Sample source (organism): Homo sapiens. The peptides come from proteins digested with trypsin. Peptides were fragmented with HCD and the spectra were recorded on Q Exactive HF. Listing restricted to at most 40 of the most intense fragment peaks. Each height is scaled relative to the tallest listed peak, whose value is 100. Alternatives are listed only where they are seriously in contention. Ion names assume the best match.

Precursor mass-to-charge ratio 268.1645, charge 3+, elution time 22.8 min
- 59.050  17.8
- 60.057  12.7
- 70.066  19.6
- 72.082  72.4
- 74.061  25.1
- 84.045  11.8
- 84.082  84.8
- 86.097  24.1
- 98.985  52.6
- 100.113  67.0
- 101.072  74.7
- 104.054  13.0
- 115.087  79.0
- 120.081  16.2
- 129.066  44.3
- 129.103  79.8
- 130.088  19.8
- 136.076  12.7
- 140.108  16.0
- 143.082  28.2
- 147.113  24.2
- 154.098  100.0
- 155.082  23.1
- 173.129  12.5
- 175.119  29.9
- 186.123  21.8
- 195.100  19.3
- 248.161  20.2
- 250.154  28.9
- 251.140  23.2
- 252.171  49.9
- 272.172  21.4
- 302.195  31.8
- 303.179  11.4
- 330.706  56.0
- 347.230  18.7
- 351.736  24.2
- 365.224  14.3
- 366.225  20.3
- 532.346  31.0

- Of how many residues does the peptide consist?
  Residue count: 9.

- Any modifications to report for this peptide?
  No, none to report.

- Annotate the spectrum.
  K-NH3 immonium 84.082, y1-H2O+ 129.103, a2+ 115.087, V immonium 72.082, y7++ 330.706, y6++ 302.195, y5+ 532.346, b2+ 143.082, y1++ 74.061, y1+ 147.113, y8++ 366.225, y2+ 248.161, y1-NH3+ 130.088, y3+ 347.230

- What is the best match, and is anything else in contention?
  1. AAGAGKVTK (99%)